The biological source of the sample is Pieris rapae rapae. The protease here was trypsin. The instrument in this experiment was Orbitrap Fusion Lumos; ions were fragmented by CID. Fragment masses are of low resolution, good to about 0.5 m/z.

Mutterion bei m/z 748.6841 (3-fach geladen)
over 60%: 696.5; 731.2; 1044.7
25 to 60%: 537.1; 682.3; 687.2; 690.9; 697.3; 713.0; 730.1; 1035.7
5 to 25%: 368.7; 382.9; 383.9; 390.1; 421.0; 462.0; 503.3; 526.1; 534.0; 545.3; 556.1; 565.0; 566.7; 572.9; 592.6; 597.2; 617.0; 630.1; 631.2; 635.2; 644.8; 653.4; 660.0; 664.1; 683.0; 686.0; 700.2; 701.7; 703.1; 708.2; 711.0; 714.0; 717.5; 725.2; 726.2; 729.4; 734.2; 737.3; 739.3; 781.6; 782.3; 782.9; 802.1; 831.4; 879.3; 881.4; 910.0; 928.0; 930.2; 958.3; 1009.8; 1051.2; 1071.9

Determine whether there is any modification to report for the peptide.
No, nothing to report.

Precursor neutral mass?
2243.030 Da = 3 × (m/z − 1.00728).

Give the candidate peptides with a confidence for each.
GVPDDVVAGFDTLEEYFQSR 0.99

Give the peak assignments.
1044.7,y18²⁺
537.1,y4 or b11²⁺
682.3,b7
390.1,y3
831.4,y14²⁺
782.3,a9 or y13²⁺
958.3,y7
708.2,b14²⁺
700.2,y5
928.0,b17²⁺

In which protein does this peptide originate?
Galactose mutarotase (PIBRA_LOCUS14188, A0A9P0TZW6, Pieris brassicae), residues 119 to 138; it is shared, with other genes numbering 1.

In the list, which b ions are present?
b7, b14 and b17.